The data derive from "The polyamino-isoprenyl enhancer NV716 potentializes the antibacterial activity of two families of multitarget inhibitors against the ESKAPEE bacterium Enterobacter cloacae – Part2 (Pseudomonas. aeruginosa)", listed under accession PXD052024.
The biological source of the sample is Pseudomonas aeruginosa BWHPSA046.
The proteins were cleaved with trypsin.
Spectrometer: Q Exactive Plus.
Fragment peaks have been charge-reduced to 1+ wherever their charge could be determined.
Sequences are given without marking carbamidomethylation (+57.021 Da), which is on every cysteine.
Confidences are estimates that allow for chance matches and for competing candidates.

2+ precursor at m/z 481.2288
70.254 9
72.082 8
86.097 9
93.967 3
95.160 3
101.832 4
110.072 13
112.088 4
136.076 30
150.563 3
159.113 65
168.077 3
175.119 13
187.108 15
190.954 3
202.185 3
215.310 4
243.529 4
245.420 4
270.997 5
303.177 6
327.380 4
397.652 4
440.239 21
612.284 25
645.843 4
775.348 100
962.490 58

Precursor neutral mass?
M = (m/z − 1.00728) × 2 = 960.443 Da.

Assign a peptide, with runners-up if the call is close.
* SVYGDHQR 0.99

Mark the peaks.
y6 at 775.348 | a2 at 159.113 | immonium Y at 136.076 | y5 at 612.284 | y3 at 440.239 | b2 at 187.108 | y1 at 175.119 | immonium H at 110.072 | immonium V at 72.082 | y2 at 303.177 | immonium R-17 at 112.088

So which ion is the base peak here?
The identity of the m/z 775.348 peak is y6: the last 6 residues (YGDHQR), charge 1+.

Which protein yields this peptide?
Acetyl-coenzyme A synthetase 2 (acsA2, Q9HV66), residues 473 to 480.

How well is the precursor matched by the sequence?
The expected m/z is 481.2279, making the error +1.8 ppm.

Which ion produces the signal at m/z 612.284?
m/z 612.284: y5, the last 5 residues (GDHQR), charge 1+.